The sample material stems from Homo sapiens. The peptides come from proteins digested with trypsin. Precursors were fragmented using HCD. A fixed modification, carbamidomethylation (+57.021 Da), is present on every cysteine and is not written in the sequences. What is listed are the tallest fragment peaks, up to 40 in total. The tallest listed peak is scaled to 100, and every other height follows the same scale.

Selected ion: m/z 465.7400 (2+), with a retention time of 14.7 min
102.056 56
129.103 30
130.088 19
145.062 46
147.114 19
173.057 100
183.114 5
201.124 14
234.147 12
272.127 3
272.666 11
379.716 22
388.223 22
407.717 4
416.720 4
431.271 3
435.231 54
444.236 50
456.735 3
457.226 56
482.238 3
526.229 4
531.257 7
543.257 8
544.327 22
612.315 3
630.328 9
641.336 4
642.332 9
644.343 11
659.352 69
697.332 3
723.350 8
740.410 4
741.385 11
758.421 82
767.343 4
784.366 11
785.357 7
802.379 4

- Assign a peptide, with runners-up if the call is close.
  (carb)-EVDRPGSK
Confidence: 0.99

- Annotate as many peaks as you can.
  147.114 = y1, 234.147 = y2, 388.223 = y4, 544.327 = y5, 272.666 = y5 2+, 659.352 = y6, 758.421 = y7, 379.716 = y7 2+, 173.057 = b1, 272.127 = b2, 543.257 = b4, 697.332 = b6, 784.366 = b7, 129.103 = y1-H2O, 130.088 = y1-NH3, 642.332 = y6-NH3, 740.410 = y7-H2O, 526.229 = b4-NH3, 767.343 = b7-NH3, 145.062 = a1, 456.735 = precursor-H2O 2+, 457.226 = precursor-NH3 2+, 102.056 = immonium E

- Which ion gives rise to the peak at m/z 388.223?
  Peak m/z 388.223 -> y4: the last 4 residues (PGSK), charge 1+.

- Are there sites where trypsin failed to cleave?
  None.

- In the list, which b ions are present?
  b1, b2, b4, b6 and b7.